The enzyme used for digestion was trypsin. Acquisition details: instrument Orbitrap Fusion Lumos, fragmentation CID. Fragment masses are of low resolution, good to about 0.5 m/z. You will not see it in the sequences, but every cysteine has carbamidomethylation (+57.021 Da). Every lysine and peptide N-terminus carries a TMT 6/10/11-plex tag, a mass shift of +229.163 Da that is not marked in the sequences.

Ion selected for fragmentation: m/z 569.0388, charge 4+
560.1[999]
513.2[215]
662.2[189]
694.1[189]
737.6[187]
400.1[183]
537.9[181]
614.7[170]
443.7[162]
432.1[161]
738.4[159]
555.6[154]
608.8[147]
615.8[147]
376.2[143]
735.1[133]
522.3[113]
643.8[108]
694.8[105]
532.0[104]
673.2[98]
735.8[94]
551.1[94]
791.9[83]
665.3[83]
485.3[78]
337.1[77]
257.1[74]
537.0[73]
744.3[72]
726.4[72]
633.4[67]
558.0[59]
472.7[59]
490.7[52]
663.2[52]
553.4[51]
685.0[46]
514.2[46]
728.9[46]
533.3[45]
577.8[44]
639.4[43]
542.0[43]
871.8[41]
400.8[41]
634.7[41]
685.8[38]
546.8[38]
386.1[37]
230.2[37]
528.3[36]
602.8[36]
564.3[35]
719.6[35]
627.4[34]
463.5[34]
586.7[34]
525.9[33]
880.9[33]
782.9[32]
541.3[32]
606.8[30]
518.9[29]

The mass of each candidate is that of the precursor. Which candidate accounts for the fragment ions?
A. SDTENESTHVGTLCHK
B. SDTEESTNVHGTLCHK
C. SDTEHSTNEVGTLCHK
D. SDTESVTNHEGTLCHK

(C)
Matched b and y ions per candidate: 19 for A, 17 for B, 25 for C and 18 for D.

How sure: very high, 99%
Annotation: y1 (376.2), b5^2 (400.1), b2 (432.1), b6^2 (443.7), y2 (513.2), y2+i (514.2), y7^2 (522.3), y12^3 (537.9), b8^2 (551.1), y8^2 (586.7), y14^3 (614.7), y9^2 (643.8), b4 (662.2), b4+i (663.2), b10^2 (665.3), y3 (673.2), y10^2 (694.8), y11^2 (737.6), b12^2 (744.3), b13-H2O^2 (791.9), b14^2 (880.9)